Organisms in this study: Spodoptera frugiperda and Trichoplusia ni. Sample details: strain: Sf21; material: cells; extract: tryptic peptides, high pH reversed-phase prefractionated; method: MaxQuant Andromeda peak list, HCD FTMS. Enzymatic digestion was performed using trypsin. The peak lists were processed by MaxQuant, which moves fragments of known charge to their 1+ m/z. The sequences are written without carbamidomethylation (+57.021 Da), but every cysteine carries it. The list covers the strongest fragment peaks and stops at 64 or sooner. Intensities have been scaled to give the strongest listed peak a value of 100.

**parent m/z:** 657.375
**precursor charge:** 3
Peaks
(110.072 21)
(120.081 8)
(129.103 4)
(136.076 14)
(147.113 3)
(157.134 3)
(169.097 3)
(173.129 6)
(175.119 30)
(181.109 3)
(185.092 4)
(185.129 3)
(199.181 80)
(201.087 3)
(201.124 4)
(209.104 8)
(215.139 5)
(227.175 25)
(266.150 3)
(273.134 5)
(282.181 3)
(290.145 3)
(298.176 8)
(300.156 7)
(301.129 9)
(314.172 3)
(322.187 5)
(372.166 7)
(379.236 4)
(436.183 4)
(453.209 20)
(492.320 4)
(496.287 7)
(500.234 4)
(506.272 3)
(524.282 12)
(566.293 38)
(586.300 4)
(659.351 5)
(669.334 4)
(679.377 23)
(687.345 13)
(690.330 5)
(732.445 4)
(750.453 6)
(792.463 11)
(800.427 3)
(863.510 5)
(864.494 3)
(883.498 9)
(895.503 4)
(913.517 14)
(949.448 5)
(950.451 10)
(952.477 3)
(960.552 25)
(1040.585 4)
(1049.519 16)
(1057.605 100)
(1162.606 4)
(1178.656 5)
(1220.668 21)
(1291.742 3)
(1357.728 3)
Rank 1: LLTTLAHYPPALIIYDR (0.50); else LLTTLAHYPPALLIYDR (0.50)
Peak identities, taking the likeliest candidate: [(110.072, "immonium H"), (136.076, "immonium Y"), (157.134, "internal LA-CO"), (169.097, "internal PA"), (175.119, "y1"), (181.109, "internal AH-CO"), (185.129, "internal LA"), (199.181, "a2"), (209.104, "internal AH"), (215.139, "internal LT"), (227.175, "b2"), (266.150, "internal PPA"), (273.134, "internal HY-CO"), (282.181, "internal PAL"), (290.145, "y2"), (301.129, "internal HY"), (322.187, "internal LAH"), (372.166, "internal AHY"), (379.236, "internal PPAL"), (436.183, "y3-NH3"), (453.209, "y3"), (492.320, "internal PPALI"), (566.293, "y4"), (679.377, "y5"), (732.445, "b7-H2O"), (750.453, "b7"), (792.463, "y6"), (895.503, "b8-H2O"), (913.517, "b8"), (960.552, "y8"), (1040.585, "y9-NH3"), (1057.605, "y9"), (1178.656, "b11"), (1220.668, "y10"), (1291.742, "b12"), (1357.728, "y11")]